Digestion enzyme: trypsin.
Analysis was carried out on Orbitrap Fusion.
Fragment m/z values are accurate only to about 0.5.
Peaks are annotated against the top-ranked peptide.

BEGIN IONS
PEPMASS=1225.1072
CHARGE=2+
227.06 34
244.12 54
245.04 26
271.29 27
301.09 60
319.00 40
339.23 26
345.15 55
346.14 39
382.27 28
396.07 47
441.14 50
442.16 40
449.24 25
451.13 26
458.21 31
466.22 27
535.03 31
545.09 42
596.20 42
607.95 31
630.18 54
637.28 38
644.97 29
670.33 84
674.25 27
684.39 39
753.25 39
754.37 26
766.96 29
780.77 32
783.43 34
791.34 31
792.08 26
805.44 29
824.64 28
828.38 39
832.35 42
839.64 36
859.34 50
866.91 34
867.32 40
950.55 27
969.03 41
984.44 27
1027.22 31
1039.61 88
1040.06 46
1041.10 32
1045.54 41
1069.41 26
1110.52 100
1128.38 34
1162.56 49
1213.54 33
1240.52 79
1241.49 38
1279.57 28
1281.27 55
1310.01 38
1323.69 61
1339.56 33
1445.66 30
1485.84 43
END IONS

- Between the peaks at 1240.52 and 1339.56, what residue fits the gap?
  Difference 99.04, in line with valine (V) (residue mass 99.07).

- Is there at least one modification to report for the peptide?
  Modifications to report: none.

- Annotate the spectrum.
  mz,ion
244.12,y2
345.15,y3
458.21,y4
670.33,y6
1110.52,y10
1485.84,y13
950.55,y16 2+
449.24,b3
1240.52,b9
1339.56,b10
783.43,b12 2+
1241.49,b9 13C

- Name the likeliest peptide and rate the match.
  WFDTNYHYLVPEITPDITPK (confident, 99%)

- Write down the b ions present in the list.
  b3, b9, b10 and b12.

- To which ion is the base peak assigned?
  m/z 1110.52, ion y10, the last 10 residues (PEITPDITPK), charge 1+.

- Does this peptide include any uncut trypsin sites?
  Missed cleavages: none.

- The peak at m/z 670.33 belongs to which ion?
  m/z 670.33 is due to y6, that is, the last 6 residues (PDITPK), charge 1+.